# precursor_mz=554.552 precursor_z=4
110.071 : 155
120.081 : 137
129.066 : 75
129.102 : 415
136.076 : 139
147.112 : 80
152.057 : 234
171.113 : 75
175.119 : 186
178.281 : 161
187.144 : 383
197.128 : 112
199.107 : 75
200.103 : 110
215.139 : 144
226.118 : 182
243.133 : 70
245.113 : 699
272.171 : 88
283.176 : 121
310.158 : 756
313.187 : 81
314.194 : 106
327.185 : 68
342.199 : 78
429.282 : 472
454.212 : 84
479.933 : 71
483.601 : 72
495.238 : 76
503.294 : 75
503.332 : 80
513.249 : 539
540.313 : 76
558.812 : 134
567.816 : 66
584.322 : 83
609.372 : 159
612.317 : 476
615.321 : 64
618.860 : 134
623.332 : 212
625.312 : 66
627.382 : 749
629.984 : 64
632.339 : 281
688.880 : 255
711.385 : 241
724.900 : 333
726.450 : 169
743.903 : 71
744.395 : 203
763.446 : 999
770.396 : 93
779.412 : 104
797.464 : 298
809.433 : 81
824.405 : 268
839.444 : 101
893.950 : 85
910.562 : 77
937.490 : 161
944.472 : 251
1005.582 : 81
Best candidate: SAK(bio)VVQIEENKPYSLKR (good, 85%); or none of these (speculative, 15%)
PTMs: biotinylation on K3
Molecular formula: C98H163N27O29S
Monoisotopic mass: 2214.1831 Da
Intensity explained: 34%
From protein: Zinc finger protein 292 (Zfp292, Q9Z2U2)
Protein positions: 2321-2337
Protein's organism: Mus musculus
Neutral mass: 2214.179 Da
Fragment ions: {"136.076": "immonium Y", "175.119": "y1", "495.238": "b3-H2O", "503.294": "y8++", "503.332": "y4", "513.249": "b3", "558.812": "y9-H2O++", "567.816": "y9++", "584.322": "a4", "612.317": "b4", "623.332": "y10-H2O++", "632.339": "y10++", "688.880": "y11++", "711.385": "b5", "743.903": "y12-H2O++", "744.395": "y12-NH3++", "763.446": "y6", "839.444": "b6", "1005.582": "y8"}

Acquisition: This one is from Mus musculus. Enzymatic digestion was performed using trypsin. Acquisition: HCD on LTQ Orbitrap.